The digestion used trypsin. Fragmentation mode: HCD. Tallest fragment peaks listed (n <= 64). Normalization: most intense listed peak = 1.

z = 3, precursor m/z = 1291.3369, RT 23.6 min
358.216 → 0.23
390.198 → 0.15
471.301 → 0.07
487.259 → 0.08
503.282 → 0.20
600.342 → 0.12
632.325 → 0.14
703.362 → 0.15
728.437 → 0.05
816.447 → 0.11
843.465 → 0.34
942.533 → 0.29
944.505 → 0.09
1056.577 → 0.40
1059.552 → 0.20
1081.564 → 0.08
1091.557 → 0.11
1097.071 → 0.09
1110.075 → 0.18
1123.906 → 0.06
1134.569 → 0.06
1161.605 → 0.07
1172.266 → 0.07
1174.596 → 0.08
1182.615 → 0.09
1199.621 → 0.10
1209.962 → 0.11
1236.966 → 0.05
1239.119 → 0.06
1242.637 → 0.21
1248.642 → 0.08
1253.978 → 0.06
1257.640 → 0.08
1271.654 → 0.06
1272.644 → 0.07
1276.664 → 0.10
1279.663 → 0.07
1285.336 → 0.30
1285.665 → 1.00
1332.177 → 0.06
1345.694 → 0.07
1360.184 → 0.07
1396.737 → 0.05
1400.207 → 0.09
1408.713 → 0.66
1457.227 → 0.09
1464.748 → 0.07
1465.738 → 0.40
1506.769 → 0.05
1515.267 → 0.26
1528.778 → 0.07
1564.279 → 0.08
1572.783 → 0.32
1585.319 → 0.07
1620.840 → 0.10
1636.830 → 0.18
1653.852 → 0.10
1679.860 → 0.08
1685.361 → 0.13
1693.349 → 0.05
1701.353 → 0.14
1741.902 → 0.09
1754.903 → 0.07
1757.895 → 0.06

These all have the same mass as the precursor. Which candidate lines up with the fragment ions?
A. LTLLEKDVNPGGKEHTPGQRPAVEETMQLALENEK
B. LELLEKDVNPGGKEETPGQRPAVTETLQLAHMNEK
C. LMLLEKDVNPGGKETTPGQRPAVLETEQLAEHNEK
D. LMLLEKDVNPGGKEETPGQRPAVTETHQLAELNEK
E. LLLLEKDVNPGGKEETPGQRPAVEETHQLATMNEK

Selected: D, LMLLEKDVNPGGKEETPGQRPAVTETHQLAELNEK. Matched b and y ions by option: 10 for A, 2 for B, 19 for C, 38 for D and 2 for E.

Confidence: 0.99
Identified fragments: 358.216 b3, 390.198 y3, 471.301 b4, 487.259 internal-MLLE, 503.282 y4, 600.342 b5, 632.325 y5, 703.362 y6, 728.437 b6, 816.447 y7, 843.465 b7, 942.533 b8, 944.505 y8, 1056.577 b9, 1059.552 y19 2+, 1081.564 y9, 1097.071 b20 2+, 1110.075 y20 2+, 1172.266 y32 3+, 1174.596 y21 2+, 1182.615 y10, 1209.962 y33 3+, 1239.119 y22 2+, 1285.336 prec-H2O 3+, 1285.665 prec-NH3 3+, 1345.694 b25 2+, 1360.184 y25 2+, 1400.207 y26-NH3 2+, 1408.713 y26 2+, 1457.227 y27-NH3 2+, 1464.748 b27 2+, 1465.738 y27 2+, 1515.267 y28 2+, 1528.778 b28 2+, 1564.279 y29-NH3 2+, 1572.783 y29 2+, 1585.319 b29 2+, 1620.840 b30 2+, 1636.830 y30 2+, 1653.852 b15, 1679.860 y15, 1685.361 b31 2+, 1701.353 y31 2+, 1741.902 b32 2+, 1754.903 b16, 1757.895 y32 2+